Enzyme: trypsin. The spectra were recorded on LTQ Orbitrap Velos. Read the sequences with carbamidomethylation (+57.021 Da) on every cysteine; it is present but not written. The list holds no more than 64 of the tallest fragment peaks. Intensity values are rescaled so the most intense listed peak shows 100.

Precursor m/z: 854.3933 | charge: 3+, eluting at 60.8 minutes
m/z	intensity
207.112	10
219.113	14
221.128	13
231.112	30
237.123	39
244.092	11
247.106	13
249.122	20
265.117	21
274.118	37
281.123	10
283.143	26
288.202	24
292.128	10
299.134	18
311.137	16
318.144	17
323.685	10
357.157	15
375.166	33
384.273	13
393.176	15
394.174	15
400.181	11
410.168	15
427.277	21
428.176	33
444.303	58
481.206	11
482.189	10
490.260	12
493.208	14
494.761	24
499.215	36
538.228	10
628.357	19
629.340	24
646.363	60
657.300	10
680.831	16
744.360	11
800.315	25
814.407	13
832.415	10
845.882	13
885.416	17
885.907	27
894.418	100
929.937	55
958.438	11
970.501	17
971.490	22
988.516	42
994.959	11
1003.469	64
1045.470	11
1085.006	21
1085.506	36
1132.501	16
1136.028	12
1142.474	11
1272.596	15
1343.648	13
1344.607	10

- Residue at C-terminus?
  Arginine, i.e. R.

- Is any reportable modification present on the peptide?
  Nope.

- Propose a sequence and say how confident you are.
  GSFTYFAPSNEAWDNLDSDIRR [99%]

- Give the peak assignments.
  219.11 is internal FA; 221.13 is internal FT-CO; 231.11 is internal FT-H2O; 237.12 is internal TY-CO; 244.09 is internal NE; 247.11 is internal TY-H2O; 249.12 is internal FT; 265.12 is internal TY; 274.12 is b3-H2O; 281.12 is internal PSN-H2O; 283.14 is internal YF-CO; 292.13 is b3; 299.13 is internal PSN; 311.14 is internal YF; 323.69 is y5^2; 375.17 is b4-H2O; 393.18 is b4; 427.28 is y3-NH3; 428.18 is internal PSNE; 444.30 is y3; 494.76 is y8^2; 499.22 is internal SFTY; 538.23 is b5-H2O; 628.36 is y5-H2O; 629.34 is y5-NH3; 646.36 is y5; 680.83 is y11^2; 744.36 is y6-NH3; 885.42 is y15-H2O^2; 885.91 is y15-NH3^2; 894.42 is y15^2; 929.94 is y16^2; 958.44 is b9; 970.50 is y8-H2O; 971.49 is y8-NH3; 988.52 is y8; 994.96 is y17-NH3^2; 1003.47 is y17^2; 1085.01 is y18^2; 1085.51 is y18^2 M+1; 1272.60 is y10-NH3

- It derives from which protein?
  Periostin (POSTN, Q15063), residues 130 to 151.